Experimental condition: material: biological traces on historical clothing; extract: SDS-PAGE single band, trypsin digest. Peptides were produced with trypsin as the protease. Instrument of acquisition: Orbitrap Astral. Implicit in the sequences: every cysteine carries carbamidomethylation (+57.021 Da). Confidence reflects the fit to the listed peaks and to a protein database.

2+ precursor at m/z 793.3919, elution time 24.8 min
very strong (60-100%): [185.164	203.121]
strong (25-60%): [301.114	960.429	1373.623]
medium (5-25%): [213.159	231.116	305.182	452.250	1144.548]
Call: IVNDALDTEYFASK
How sure: 0.90
Molecular formula: C71H108N16O25; Calculated monoisotopic mass: 1584.7672 Da; Explained intensity: 74%; Bond coverage: 5 of 13; Measured neutral mass: 1584.769 Da; Stretches of unproven order: I1-V2, N3-D4, A5-L6, D7-Y10, A12-K14
Assignments: 185.164 a2, 213.159 b2, 301.114 NDA internal, 305.182 y3, 452.250 y4, 960.429 y8, 1144.548 y10, 1373.623 y12